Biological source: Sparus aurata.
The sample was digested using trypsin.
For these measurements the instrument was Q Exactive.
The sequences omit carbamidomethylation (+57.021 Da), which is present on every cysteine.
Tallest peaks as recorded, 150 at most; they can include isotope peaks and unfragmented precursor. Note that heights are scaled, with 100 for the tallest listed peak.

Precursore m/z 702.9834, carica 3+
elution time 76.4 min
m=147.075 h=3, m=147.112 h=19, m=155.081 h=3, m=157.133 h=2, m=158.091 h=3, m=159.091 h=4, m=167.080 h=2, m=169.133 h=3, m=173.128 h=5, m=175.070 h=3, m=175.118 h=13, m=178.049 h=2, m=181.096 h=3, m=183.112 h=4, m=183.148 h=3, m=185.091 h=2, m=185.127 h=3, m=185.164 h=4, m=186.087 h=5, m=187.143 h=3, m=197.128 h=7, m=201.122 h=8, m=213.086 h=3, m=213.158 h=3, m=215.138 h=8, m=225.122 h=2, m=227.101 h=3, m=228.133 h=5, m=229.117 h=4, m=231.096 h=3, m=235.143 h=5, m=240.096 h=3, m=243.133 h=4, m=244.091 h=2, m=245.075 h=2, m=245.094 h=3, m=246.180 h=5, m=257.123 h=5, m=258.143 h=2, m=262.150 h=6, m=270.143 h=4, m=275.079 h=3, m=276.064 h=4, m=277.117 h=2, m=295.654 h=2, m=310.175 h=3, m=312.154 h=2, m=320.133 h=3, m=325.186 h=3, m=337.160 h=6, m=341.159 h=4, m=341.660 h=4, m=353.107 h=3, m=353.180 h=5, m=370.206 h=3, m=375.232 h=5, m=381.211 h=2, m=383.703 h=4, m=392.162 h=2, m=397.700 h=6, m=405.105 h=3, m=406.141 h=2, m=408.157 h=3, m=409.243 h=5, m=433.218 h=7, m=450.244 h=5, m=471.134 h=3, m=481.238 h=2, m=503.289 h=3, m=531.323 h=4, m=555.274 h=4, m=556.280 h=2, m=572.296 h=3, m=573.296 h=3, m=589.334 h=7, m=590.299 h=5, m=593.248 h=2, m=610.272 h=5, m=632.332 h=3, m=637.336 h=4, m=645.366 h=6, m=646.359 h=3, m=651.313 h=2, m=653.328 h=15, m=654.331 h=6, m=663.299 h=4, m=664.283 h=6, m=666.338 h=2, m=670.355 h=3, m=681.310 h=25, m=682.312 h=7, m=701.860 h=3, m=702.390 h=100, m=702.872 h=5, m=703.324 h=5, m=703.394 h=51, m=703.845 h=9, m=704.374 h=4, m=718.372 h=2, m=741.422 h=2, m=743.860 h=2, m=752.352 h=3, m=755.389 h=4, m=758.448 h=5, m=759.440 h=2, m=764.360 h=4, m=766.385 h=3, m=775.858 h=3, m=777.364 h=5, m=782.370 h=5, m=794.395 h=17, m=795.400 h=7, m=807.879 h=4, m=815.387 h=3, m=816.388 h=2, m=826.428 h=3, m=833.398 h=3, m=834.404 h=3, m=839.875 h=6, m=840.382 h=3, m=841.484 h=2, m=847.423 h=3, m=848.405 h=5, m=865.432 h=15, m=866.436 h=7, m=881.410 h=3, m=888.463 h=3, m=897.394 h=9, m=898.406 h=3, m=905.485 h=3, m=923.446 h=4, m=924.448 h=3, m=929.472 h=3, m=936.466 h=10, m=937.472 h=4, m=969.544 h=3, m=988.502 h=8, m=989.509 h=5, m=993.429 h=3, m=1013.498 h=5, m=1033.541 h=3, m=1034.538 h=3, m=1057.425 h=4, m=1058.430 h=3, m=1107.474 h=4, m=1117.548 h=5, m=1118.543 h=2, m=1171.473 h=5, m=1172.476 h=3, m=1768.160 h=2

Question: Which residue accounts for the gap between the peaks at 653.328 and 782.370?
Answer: The difference is 129.042, which corresponds to glutamate (E), residue mass 129.043.

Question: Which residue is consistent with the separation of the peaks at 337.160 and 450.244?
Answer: Here the gap is 113.084, a match for leucine or isoleucine (L/I) with its residue mass of 113.084.

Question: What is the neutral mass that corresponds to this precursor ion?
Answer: First m/z − 1.00728, then × 3: 2105.928 Da.

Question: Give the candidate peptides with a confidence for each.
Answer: QAHLCALAANCDEPM[+15.9949]YVK
Certainty: confident, 99%

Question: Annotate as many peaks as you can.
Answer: 147.112 [y1], 246.180 [y2], 409.243 [y3], 653.328 [y5], 782.370 [y6], 897.394 [y7], 1057.425 [y8], 1171.473 [y9], 337.160 [b3], 450.244 [b4], 610.272 [b5], 681.310 [b6], 341.159 [b6(2+)], 794.395 [b7], 397.700 [b7(2+)], 865.432 [b8], 433.218 [b8(2+)], 936.466 [b9], 589.334 [y5-64], 718.372 [y6-64], 764.360 [y6-18], 833.398 [y7-64], 993.429 [y8-64], 1107.474 [y9-64], 320.133 [b3-17], 593.248 [b5-17], 664.283 [b6-17], 777.364 [b7-17], 847.423 [b8-18], 848.405 [b8-17], 257.123 [AAN internal], 370.206 [LAAN internal], 405.105 [CDE internal], 408.157 [PM[+15.9949]Y internal], 654.331 [y5 13C], 682.312 [b6 13C], 795.400 [b7 13C], 834.404 [y7-64 13C], 866.436 [b8 13C], 898.406 [y7 13C], 937.472 [b9 13C], 1058.430 [y8 13C], 1172.476 [y9 13C]

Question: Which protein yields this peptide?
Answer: 40S ribosomal protein S12 (RPS12, A0A671VSQ1), residues 45 to 62.

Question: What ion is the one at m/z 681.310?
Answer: Ion: b6. m/z: 681.310. Corresponds to the first 6 residues (QAHLCA), charge 1+.

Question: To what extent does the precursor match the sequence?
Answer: The deviation from the calculated m/z of 702.9850 is -2.3 ppm.